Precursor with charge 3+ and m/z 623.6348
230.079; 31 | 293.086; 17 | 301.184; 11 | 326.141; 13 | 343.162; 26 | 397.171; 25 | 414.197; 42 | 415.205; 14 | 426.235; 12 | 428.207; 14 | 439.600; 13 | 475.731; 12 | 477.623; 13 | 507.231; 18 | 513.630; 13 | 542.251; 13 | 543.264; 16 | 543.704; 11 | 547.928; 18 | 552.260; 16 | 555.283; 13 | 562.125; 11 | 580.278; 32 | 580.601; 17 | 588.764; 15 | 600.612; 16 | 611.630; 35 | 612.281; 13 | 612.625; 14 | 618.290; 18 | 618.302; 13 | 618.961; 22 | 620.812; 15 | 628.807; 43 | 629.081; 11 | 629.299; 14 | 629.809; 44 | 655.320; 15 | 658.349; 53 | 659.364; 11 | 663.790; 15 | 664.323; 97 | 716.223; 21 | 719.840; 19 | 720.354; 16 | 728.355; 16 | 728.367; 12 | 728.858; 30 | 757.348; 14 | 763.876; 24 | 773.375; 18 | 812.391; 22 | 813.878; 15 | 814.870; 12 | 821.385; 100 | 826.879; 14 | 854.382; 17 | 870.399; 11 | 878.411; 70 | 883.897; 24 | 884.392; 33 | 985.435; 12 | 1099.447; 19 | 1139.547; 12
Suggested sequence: LNDAQAPKEEDN[Deamidated]NKPGK
Reliability: 60%
Next best: LNDAQAPKEEDNN[Deamidated]KPGK (prob. 30%)
Source protein: Immunoglobulin G-binding protein A (spa, P38507) | Protein positions: 320-336 | Measured neutral mass: 1867.883 Da
Assignments for the first candidate:
301.184,y3
658.349,y6
773.375,y7
580.278,y10(2+)
628.807,y11(2+)
664.323,y12(2+)
728.355,y13(2+)
763.876,y14(2+)
821.385,y15(2+)
547.928,y15(3+)
878.411,y16(2+)
343.162,b3
414.197,b4
542.251,b5
663.790,b12(2+)
507.231,y9-H2O(2+)
655.320,y12-H2O(2+)
719.840,y13-NH3(2+)
812.391,y15-H2O(2+)
397.171,b4-NH3
475.731,b9-NH3(2+)
426.235,internal-APKE

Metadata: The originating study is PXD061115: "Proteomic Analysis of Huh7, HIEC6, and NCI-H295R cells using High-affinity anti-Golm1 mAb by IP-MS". The sample was obtained from Homo sapiens. Cell lysates immunoprecipitated with anti-Golm1 mAb or IgG on beads, eluted, digested for proteomics; LC-MS/MS on Bruker timsTOF. Digestion protease: trypsin. Data acquired on Bruker Daltonics timsTOF series.